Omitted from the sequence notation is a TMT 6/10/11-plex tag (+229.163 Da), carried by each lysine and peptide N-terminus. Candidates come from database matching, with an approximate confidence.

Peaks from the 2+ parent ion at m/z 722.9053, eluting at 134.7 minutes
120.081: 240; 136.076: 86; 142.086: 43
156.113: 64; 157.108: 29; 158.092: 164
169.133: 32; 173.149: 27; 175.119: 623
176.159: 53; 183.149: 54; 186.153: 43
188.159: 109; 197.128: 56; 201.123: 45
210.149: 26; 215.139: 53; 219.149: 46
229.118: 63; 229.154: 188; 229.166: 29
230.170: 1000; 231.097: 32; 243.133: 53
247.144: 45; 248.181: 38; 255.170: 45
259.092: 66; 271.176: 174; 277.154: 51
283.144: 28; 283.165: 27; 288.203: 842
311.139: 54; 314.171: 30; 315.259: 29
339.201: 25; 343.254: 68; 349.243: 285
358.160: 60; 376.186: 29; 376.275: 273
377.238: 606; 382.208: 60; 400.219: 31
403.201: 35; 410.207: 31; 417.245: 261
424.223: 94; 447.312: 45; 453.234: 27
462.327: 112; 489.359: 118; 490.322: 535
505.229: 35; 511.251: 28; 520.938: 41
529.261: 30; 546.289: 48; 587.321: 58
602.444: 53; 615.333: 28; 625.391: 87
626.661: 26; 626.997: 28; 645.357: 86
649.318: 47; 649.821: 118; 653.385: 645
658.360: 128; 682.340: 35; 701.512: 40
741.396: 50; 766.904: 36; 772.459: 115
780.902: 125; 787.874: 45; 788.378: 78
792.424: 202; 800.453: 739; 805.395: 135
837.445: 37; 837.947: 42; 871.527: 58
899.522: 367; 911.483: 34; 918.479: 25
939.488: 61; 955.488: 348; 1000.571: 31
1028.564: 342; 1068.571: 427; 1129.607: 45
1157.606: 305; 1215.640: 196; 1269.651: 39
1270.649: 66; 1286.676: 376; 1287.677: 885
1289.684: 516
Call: FLYFVEELR
Probability correct: 0.99
Also possible: none
PTMs: only the fixed ones | Molecular formula: C68[13C]4H106N13[15N]O17 | Source protein: chitinase (Cht5, Q9VFR3) | Organism: Drosophila melanogaster | Precursor neutral mass: 1443.796 Da | Residues the ladder does not order: none
Peak labels: 230.170 (intact tag), 288.203 (y2), 800.453 (b4), 653.385 (b3), 175.119 (y1), 377.238 (b1), 490.322 (b2), 1068.571 (y8), 899.522 (b5), 955.488 (y7), 1028.564 (b6), 1157.606 (b7), 349.243 (a1), 417.245 (y3), 120.081 (imm(F)), 792.424 (y6), 271.176 (y2-NH3), 158.092 (y1-NH3), 772.459 (a4), 462.327 (a2), 424.223 (internal LYF), 625.391 (a3), 645.357 (y5), 136.076 (imm(Y)), 259.092 (internal EE), 229.118 (internal VE), 358.160 (internal VEE), 871.527 (a5), 311.139 (internal YF), 215.139 (internal EL-CO), 243.133 (internal EL), 277.154 (internal LY), 546.289 (y4), 219.149 (internal FV-CO), 201.123 (internal VE-CO), 1129.607 (a7), 247.144 (internal FV), 505.229 (internal FVEE), 231.097 (internal EE-CO), 410.207 (internal YFV), 1000.571 (a6), 400.219 (y3-NH3), 529.261 (y4-NH3), 157.108 (y1-H2O), 376.186 (internal FVE), 283.144 (internal YF-CO)

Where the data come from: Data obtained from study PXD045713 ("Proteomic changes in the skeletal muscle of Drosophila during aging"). The sample was taken from Drosophila melanogaster. Digestion enzyme: trypsin. The instrument in this experiment was Orbitrap Fusion; ions were fragmented by HCD.